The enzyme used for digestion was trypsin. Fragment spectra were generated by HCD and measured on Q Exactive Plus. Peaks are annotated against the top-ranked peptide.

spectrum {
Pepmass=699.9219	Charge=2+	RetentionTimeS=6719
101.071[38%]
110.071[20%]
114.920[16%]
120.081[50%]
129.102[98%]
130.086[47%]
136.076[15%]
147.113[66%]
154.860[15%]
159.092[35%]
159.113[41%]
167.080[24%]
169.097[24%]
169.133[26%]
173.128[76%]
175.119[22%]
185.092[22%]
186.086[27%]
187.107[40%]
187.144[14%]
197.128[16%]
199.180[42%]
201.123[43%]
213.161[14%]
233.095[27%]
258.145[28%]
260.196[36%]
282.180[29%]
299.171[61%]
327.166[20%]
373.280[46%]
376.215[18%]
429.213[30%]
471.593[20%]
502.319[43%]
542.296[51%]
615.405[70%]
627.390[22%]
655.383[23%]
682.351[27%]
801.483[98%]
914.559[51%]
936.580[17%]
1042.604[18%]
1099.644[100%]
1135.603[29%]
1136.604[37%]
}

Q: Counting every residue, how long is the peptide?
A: Residue count: 12.

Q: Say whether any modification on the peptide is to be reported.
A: No modifications to list.

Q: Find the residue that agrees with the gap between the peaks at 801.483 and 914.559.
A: The spacing of 113.076 matches leucine or isoleucine (L/I), whose residue mass is 113.084.

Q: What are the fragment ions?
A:
y1	147.113
y2	260.196
y3	373.280
y4	502.319
y5	615.405
y6	801.483
y7	914.559
y9	1099.644
b2	187.107
y1-H2O	129.102
y1-NH3	130.086
b2-H2O	169.097
b3-H2O	282.180
a2	159.113
internal SL-CO	173.128
internal GQ	186.086
internal SL	201.123
internal SLG	258.145
internal LGQ	299.171
internal WLE	429.213
internal LWLE	542.296
immonium Q	101.071
immonium W	159.092

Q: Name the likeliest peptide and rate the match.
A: VSLGQLWLELLK [confident]

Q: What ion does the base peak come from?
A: You are looking at y9 at m/z 1099.644, which corresponds to the last 9 residues (GQLWLELLK), charge 1+.